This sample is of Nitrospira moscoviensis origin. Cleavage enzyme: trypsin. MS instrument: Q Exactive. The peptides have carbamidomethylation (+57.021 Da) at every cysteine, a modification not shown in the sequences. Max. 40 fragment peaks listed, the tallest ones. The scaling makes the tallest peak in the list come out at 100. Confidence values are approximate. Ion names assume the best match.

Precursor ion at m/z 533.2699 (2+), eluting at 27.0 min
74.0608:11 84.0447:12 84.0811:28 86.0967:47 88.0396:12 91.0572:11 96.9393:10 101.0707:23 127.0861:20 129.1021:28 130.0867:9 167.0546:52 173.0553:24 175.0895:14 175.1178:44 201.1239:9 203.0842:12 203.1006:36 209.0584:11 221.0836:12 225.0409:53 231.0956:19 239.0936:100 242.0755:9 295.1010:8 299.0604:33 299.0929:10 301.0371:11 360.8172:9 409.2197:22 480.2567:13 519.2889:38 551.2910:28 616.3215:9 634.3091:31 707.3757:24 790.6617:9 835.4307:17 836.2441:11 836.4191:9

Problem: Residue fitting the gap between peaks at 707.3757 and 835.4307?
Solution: Observed 128.0550, residue mass 128.0586, matched to glutamine (Q).

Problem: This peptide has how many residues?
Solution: Residue count: 10.

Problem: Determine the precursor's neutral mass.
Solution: The expression (m/z − 1.00728) × 2 evaluates to 1064.525 Da.

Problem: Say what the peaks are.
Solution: a1+ at 74.0608 | E-H2O immonium at 84.0447 | Q immonium at 101.0707 | y1+ at 175.1178 | a2+ at 203.1006 | b2+ at 231.0956 | y3+ at 409.2197 | y4+ at 480.2567 | y5+ at 551.2910 | y7+ at 707.3757 | y8+ at 835.4307

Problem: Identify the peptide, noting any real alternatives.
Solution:
1. TEQGVAAFSR [firm]

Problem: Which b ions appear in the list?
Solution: b2.